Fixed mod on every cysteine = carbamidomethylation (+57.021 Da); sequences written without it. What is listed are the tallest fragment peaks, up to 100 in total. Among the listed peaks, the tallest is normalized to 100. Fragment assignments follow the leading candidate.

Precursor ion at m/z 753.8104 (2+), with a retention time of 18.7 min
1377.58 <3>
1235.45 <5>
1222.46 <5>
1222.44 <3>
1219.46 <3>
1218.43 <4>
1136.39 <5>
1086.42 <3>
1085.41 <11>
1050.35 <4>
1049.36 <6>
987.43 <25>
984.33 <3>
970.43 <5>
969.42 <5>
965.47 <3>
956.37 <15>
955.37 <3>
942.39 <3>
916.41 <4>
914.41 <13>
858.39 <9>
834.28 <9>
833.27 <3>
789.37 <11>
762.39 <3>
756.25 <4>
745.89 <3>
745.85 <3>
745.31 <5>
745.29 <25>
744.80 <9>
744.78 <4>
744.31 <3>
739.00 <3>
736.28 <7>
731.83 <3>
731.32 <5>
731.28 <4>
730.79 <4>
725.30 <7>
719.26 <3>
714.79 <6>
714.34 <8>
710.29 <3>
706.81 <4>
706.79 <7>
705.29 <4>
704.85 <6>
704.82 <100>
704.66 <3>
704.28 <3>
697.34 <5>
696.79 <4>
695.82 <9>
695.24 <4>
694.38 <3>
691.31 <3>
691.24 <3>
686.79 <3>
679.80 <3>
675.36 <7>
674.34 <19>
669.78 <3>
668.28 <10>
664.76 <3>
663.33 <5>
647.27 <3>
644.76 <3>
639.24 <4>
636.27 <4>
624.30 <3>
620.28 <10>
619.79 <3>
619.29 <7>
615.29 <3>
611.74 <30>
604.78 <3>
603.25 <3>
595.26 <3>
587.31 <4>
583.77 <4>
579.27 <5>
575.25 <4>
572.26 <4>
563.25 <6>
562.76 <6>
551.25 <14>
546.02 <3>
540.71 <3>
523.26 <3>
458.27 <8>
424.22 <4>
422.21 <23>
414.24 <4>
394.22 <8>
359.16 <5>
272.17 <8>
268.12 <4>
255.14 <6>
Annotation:
272.17  y2
458.27  y4
587.31  y5
674.34  y6
789.37  y7
956.37  y8
1085.41  y9
1222.46  y10
611.74  y10(2+)
668.28  y11(2+)
725.30  y12(2+)
422.21  b4
551.25  b5
833.27  b7
1049.36  b9
1136.39  b10
1235.45  b11
255.14  y2-17
858.39  y8-98
987.43  y9-98
562.76  y10-98(2+)
619.29  y11-98(2+)
620.28  b6-98
1218.43  b11-17
394.22  a4
523.26  a5
704.82  precursor-98(2+)
744.80  precursor-18(2+)
745.29  precursor-17(2+)
Ranked matches:
  GNLHES(ph)DSESVPR 0.99
PTMs: phosphorylation on S6
Chemical formula: C57H92N19O27P
Monoisotopic mass: 1505.6148 Da
Error: -5.7 ppm
Share of listed intensity explained: 57%
Protein match: Kinectin (KTN1, Q86UP2)
Precursor neutral mass: 1505.606 Da

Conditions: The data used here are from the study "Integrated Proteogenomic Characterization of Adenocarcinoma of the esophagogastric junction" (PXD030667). The sample material stems from Homo sapiens. The enzyme used for digestion was trypsin. Mass spectrometer: autoflex.